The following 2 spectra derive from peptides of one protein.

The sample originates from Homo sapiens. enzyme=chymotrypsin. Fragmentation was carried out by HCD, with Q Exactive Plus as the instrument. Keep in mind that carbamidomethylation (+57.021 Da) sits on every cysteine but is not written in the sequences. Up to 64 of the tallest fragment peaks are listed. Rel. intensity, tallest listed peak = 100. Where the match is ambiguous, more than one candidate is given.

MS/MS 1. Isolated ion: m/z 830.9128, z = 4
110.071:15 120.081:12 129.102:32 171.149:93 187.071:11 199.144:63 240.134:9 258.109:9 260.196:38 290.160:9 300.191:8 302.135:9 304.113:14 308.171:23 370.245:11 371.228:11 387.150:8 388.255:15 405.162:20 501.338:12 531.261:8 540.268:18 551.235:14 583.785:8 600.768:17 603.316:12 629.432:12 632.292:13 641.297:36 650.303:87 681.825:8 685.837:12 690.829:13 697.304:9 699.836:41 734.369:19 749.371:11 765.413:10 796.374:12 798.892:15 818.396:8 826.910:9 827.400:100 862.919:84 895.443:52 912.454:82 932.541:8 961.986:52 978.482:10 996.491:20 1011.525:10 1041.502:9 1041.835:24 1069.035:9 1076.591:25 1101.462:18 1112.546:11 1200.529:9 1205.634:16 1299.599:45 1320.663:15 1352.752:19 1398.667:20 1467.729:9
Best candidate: VVTAAHCGVTTSDVVVAGEFDQ[Deamidated]GSSSEKIQKL
Conf.: secure, 99%
Not ruled out: nothing close
Fragment ions:
827.400  y15++
171.149  a2+
650.303  b13++
912.454  y17++
199.144  b2+
895.443  b9+
961.986  y18++
1299.599  b13+
699.836  b14++
260.196  y2+
641.297  b13-H2O++
1076.591  y10+
1041.835  y30+++ iso1
1398.667  b14+
405.162  int(TTSD)
996.491  b10+
734.369  y13++
540.268  b11-H2O++
1205.634  y11+
388.255  y3+
1320.663  y12+
110.071  Imm-H
304.113  int(TSD)
690.829  b14-H2O++
501.338  y4+
796.374  b8+
603.316  y11++
120.081  Imm-F
629.432  y5+
749.371  b15++
370.245  y3-H2O+
1112.546  y21++
371.228  b4+
187.071  int(GE)
1011.525  y19++
258.109  int(AGE)
1467.729  y13+
1069.035  y20++
302.135  int(SDV)
1041.502  y30+++
932.541  y8+
300.191  b3+
818.396  y15-H2O++
583.785  b12-H2O++

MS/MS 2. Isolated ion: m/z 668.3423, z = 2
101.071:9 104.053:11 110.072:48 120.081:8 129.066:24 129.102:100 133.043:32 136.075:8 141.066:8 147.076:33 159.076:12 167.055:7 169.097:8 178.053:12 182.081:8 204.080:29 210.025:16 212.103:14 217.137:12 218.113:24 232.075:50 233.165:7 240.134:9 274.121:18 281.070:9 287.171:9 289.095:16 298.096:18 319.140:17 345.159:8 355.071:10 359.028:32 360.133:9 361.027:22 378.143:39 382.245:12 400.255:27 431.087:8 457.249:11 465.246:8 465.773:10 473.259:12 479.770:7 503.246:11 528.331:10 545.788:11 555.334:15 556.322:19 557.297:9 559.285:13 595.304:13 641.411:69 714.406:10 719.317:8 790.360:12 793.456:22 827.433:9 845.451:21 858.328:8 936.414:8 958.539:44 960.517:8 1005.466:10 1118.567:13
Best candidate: GTKIKDAMICAGA
Conf.: secure, 99%
Not ruled out: nothing close
Fragment ions:
958.539  b9+
378.143  y4+
147.076  y2+
133.043  Imm-C(cam)
400.255  b4+
218.113  y3+
129.066  y2-H2O+
845.451  b8+
289.095  int(CAG)
1118.567  b10+
595.304  b11++
382.245  b4-H2O+
159.076  b2+
104.053  Imm-M
714.406  b7+
360.133  y4-H2O+
287.171  b3+
827.433  b8-H2O+
141.066  b2-H2O+
345.159  int(ICA)
479.770  b9++

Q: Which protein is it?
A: Chymotrypsinogen A (P00766, Bos taurus).

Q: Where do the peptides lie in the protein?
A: VVTAAHCGVTTSDVVVAGEFDQGSSSEKIQKL (52-83), GTKIKDAMICAGA (173-185).

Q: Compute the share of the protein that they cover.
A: 18% of the sequence (45 out of 245 residues).